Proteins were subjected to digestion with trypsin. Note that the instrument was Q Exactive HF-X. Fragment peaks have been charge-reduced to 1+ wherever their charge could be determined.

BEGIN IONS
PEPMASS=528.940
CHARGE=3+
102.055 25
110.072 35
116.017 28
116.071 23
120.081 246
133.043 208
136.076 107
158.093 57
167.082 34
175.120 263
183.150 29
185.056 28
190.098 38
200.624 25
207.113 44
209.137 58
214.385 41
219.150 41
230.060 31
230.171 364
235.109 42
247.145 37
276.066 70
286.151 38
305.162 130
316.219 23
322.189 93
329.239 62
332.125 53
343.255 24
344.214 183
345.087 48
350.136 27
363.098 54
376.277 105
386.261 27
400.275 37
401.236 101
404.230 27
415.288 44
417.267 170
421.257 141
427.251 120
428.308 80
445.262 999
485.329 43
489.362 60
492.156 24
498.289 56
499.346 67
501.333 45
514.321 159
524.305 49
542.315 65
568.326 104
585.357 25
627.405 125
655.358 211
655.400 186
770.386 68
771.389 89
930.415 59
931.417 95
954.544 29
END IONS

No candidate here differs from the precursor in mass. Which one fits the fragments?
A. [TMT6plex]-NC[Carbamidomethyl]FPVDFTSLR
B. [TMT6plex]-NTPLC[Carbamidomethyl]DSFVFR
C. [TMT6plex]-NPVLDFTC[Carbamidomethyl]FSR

Select B ([TMT6plex]-NTPLC[Carbamidomethyl]DSFVFR).

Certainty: 99%
Explained peaks: immonium F = 120.08, immonium C(cam) = 133.04, y1-17 = 158.09, y1 = 175.12, int. SF-28 = 207.11, int. FV-28 = 219.15, tag ion = 230.17, int. SF = 235.11, int. FV = 247.15, int. C[Carbamidomethyl]D = 276.07, y2-17 = 305.16, a1 = 316.22, y2 = 322.19, int. DSF-18 = 332.13, b1 = 344.21, int. C[Carbamidomethyl]DS-18 = 345.09, int. DSF = 350.14, int. C[Carbamidomethyl]DS = 363.10, y3-17 = 404.23, a2 = 417.27, y3 = 421.26, b2-18 = 427.25, b2 = 445.26, a3 = 514.32, b3-18 = 524.31, b3 = 542.32, y4 = 568.33, a4 = 627.41, y5 = 655.36, b4 = 655.40, y6 = 770.39, y7 = 930.42